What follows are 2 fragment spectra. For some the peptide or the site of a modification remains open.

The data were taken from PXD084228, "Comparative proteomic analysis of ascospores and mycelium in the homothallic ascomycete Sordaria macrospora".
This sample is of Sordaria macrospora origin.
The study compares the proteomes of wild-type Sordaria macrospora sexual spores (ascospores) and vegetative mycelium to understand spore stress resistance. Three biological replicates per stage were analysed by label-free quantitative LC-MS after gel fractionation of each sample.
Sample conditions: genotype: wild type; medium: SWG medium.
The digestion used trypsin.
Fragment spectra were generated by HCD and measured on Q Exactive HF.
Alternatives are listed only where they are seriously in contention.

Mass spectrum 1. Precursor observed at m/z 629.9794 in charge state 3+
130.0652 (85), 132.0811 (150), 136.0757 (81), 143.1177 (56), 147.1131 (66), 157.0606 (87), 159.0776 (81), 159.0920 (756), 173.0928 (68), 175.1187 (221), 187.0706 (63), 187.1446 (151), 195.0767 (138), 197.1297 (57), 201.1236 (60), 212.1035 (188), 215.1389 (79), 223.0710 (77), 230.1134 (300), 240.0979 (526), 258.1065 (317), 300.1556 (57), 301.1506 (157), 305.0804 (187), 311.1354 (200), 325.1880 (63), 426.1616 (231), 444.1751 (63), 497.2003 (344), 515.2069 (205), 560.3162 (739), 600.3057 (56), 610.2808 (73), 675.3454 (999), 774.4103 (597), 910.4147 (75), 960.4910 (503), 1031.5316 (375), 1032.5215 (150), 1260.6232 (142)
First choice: [+27.9949]-QTADAITQAWVDGQSLR
Assignment confidence: medium
Also possible: -
Matched peaks: 175.1187 y(1), 560.3162 y(5), 675.3454 y(6), 774.4103 y(7), 960.4910 y(8), 1031.5316 y(9), 1260.6232 y(11), 157.0606 b(1), 258.1065 b(2), 444.1751 b(4), 515.2069 b(5), 240.0979 b(2)-H2O, 311.1354 b(3)-H2O, 426.1616 b(4)-H2O, 497.2003 b(5)-H2O, 610.2808 b(6)-H2O, 910.4147 b(9)-H2O, 230.1134 a(2), 301.1506 a(3), 159.0776 AD-CO internal, 173.0928 TA internal, 187.0706 AD internal, 187.1446 IT-CO internal, 197.1297 IT-H2O internal, 201.1236 SL internal, 215.1389 IT internal, 300.1556 DAI internal, 159.0920 immonium W

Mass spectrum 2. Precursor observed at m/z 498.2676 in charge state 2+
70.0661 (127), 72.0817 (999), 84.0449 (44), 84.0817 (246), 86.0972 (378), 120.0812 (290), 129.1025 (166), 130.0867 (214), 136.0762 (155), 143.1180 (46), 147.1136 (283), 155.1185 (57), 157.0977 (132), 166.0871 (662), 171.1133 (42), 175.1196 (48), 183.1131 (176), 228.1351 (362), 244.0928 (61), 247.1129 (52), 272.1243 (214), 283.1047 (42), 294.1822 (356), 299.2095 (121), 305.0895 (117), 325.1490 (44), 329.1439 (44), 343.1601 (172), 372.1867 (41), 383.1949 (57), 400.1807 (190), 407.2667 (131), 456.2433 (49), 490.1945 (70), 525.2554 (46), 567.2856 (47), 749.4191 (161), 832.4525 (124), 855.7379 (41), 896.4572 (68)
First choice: VM[+15.9949]ENVLFK
Assignment confidence: high
Also possible: -
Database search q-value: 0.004; From protein: 2-methylcitrate dehydratase (SMACR_01359, A0A8S8ZW27); Residues: 350-357
Matched peaks: 147.1136 y(1), 294.1822 y(2), 407.2667 y(3), 749.4191 y(6), 896.4572 y(7), 247.1129 b(2), 490.1945 b(4), 129.1025 y(1)-H2O, 130.0867 y(1)-NH3, 183.1131 b(2)-CH4SO, 244.0928 EN internal, 325.1490 ENV-H2O internal, 343.1601 ENV internal, 456.2433 ENVL internal, 72.0817 immonium V, 84.0449 immonium E-H2O, 84.0817 immonium K-NH3, 86.0972 immonium L/I, 120.0812 immonium F